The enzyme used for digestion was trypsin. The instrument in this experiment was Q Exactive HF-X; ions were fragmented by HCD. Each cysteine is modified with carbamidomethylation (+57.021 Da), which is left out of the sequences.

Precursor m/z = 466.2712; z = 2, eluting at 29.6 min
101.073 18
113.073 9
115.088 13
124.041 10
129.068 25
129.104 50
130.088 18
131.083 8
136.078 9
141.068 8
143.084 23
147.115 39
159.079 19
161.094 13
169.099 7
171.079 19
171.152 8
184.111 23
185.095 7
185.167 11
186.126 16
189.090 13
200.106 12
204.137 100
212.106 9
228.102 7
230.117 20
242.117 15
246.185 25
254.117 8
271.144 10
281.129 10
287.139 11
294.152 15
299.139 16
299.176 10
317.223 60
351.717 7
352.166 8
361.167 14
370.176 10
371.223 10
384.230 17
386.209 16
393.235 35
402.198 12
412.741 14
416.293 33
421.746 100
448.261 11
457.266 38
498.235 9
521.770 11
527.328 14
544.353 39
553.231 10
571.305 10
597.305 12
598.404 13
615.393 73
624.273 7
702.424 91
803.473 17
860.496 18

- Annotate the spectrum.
  * 147.115 = y1
* 204.137 = y2
* 317.223 = y3
* 416.293 = y4
* 544.353 = y5
* 615.393 = y6
* 702.424 = y7
* 351.717 = y7 2+
* 803.473 = y8
* 860.496 = y9
* 129.068 = b2
* 230.117 = b3
* 129.104 = y1-H2O
* 130.088 = y1-NH3
* 186.126 = y2-H2O
* 527.328 = y5-NH3
* 393.235 = y8-H2O 2+
* 421.746 = y9-H2O 2+
* 212.106 = b3-H2O
* 299.139 = b4-H2O
* 370.176 = b5-H2O
* 498.235 = b6-H2O
* 597.305 = b7-H2O
* 101.073 = a2
* 457.266 = precursor-H2O 2+
* 131.083 = internal GT-CO
* 141.068 = internal GT-H2O
* 159.079 = internal GT
* 161.094 = internal TS-CO
* 171.079 = internal TS-H2O
* 189.090 = internal TS
* 200.106 = internal AQ
* 287.139 = internal SAQ
* 299.176 = internal AQV
* 386.209 = internal SAQV

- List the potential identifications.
  AGTSAQVLGK
Confidence: 99%

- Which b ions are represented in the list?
  b2 and b3.